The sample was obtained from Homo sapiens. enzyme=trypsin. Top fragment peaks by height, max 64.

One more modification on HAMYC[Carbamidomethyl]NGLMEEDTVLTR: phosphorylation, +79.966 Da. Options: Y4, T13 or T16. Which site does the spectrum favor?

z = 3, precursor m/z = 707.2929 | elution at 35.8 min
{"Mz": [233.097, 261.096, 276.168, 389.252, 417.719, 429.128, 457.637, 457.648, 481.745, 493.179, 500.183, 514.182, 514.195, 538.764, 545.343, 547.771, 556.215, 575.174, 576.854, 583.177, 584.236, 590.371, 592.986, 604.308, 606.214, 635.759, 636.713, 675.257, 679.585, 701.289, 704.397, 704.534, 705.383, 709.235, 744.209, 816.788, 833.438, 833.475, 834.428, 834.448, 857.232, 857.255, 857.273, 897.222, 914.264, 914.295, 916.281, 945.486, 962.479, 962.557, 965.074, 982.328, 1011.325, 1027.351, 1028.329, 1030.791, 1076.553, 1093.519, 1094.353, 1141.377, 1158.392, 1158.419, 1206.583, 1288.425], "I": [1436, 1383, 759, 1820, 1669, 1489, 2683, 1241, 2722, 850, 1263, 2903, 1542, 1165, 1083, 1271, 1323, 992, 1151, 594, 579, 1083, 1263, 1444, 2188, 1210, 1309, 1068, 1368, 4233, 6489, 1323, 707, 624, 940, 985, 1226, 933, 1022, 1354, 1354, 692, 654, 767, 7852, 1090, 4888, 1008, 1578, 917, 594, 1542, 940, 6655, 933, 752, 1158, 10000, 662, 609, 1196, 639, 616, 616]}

The modified site is Y4, giving HAMY[Phospho]C[Carbamidomethyl]NGLMEEDTVLTR. The ions b7 at 914.264, b8 at 1027.351 and y9 at 1093.519 fit Y4 and not T13. On the basis of b7 at 914.264, b8 at 1027.351 and y9 at 1093.519, the site that fits is Y4, not T16.

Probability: 99%
Annotation:
y2 276.17
y3 389.25
b6²⁺ 429.13
b7²⁺ 457.64
y8²⁺ 481.75
b8²⁺ 514.18
b4 583.18
precursor-H2O³⁺ 701.29
y6 704.40
b13²⁺ 816.79
y7 833.44
b6 857.26
b7 914.26
y8 962.48
b8 1027.35
y9 1093.52
b9-NH3 1141.38
b9 1158.39
y10 1206.58